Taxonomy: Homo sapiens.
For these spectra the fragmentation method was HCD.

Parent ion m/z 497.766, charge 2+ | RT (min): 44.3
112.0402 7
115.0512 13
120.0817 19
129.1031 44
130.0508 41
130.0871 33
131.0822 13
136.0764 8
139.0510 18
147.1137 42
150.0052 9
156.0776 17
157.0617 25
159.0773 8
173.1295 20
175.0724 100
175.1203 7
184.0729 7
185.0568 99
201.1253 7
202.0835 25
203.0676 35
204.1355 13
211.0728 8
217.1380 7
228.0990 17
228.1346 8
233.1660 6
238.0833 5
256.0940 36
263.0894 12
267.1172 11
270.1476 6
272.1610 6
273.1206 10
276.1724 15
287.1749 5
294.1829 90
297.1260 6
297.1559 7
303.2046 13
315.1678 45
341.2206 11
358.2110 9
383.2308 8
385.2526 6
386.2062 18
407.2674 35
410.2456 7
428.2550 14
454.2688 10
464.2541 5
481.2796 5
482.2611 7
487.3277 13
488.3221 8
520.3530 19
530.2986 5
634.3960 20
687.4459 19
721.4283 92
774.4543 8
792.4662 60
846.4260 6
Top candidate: DSASNLLFK (prob. 99%)
PTMs: none
Chemical formula: C44H71N11O15
Calculated monoisotopic mass: 993.5131 Da
Backbone bonds with an ion: 7 of 8
Protein match: CTP synthase 2 (CTPS2, Q9NRF8)
Organism: Homo sapiens
Interpreted peaks: Imm-F at 120.0817, y(1)-H2O at 129.1031, y(1)-NH3 at 130.0871, int SA-CO at 131.0822, y(1) at 147.1137, int SA at 159.0773, a(2) at 175.0724, int SN-H2O at 184.0729, b(2)-H2O at 185.0568, int SN at 202.0835, b(2) at 203.0676, int NL at 228.1346, b(3)-H2O at 256.0940, int ASN at 273.1206, y(2)-H2O at 276.1724, y(2) at 294.1829, int SNL-H2O at 297.1559, int SNL at 315.1678, int NLL at 341.2206, int ASNL at 386.2062, y(3) at 407.2674, int SNLL at 428.2550, y(4) at 520.3530, y(5) at 634.3960, y(6) at 721.4283, y(7)-H2O at 774.4543, y(7) at 792.4662